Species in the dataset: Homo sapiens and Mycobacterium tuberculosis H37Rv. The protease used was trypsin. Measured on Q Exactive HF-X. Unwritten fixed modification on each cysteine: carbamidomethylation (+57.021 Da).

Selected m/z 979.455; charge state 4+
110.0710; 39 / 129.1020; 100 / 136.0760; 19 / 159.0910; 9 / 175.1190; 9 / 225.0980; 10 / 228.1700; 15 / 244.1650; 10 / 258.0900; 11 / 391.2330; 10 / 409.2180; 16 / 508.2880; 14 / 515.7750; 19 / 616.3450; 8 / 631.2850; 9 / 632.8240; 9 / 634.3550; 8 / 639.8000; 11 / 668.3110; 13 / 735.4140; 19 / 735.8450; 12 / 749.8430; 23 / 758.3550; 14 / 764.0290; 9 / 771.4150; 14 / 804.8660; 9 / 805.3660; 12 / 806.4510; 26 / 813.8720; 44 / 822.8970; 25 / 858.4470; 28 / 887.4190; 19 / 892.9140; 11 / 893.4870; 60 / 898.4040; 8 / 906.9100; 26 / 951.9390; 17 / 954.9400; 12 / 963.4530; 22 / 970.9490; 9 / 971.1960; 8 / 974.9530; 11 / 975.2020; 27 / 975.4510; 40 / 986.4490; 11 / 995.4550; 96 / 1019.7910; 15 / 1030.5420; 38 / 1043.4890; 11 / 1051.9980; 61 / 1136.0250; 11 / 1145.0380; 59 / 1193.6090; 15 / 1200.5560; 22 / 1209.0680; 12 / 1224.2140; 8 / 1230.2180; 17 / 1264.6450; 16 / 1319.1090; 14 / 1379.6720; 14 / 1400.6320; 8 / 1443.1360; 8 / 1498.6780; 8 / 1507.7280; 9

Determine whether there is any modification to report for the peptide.
No, nothing to report.

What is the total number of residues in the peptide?
Peptide length = 32 residues.

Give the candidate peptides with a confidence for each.
VKYKDHSPCYGYQWLSEEHQDAYHSANLVFSR
Conf.: 0.98

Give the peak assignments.
995.46 = y_17++, 1052.00 = y_18++, 893.49 = y_8, 1145.04 = y_19++, 813.87 = b_13++, 975.45 = precursor-NH3++++ isotope, 110.07 = immonium H, 1030.54 = y_9, 858.45 = b_7, 975.20 = precursor-NH3++++, 806.45 = y_7, 906.91 = b_14++, 822.90 = y_14++, 749.84 = b_12++, 963.45 = b_15++, 1200.56 = y_20-NH3++, 515.78 = y_9++, 136.08 = immonium Y, 887.42 = y_15++, 735.41 = y_6, 951.94 = y_16++, 409.22 = y_3, 1264.65 = y_11, 1019.79 = y_25+++, 1193.61 = y_10, 228.17 = b_2, 1379.67 = y_12, 1319.11 = y_22++, 771.42 = b_6, 508.29 = y_4, 668.31 = b_11++, 954.94 = b_15-NH3++, 1209.07 = y_20++, 805.37 = b_13-NH3++, 1043.49 = y_18-NH3++, 986.45 = y_17-H2O++, 639.80 = b_10++, 258.09 = internal PC, 974.95 = precursor-H2O++++, 225.10 = internal HS, 391.23 = b_3, 159.09 = immonium W, 804.87 = b_13-H2O++, 632.82 = y_11++, 175.12 = y_1, 1507.73 = y_13, 631.29 = b_10-NH3++, 898.40 = b_14-NH3++, 616.35 = b_5-H2O, 1443.14 = b_23++, 634.36 = b_5, 1498.68 = b_12, 1400.63 = y_23++

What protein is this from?
Alpha-2-macroglobulin (A2M, Q7SIH1, Bos taurus), residues 423 to 454.

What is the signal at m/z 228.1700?
The signal at m/z 228.1700 is annotated b_2: the first 2 residues (VK), charge 1+.

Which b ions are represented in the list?
b2, b3, b5, b6, b7, b10, b11, b12, b13, b14, b15 and b23.